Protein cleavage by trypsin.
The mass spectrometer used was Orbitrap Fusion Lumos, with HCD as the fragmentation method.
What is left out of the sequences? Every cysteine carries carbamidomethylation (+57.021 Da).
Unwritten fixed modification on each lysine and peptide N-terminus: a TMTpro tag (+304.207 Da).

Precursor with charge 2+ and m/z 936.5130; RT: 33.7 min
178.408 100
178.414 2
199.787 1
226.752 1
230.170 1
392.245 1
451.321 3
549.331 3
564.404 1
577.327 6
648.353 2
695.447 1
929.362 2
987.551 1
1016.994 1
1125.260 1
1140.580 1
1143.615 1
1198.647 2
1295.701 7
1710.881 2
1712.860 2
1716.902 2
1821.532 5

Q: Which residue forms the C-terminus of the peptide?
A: Lysine (K).

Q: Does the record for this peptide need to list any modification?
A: No, none.

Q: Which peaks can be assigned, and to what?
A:
y1: 451.321
y2: 564.404
y3: 695.447
y5: 987.551
y7: 1198.647
y8: 1295.701
y8 2+: 648.353
b1: 392.245
b3: 577.327
a3: 549.331

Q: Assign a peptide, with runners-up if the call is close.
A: {"SGQPPNYEMLK": "99%"}

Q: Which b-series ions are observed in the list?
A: b1 and b3.

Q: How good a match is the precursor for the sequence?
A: The error is +0.3 ppm relative to the theoretical m/z of 936.5127.

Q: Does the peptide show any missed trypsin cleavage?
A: None present.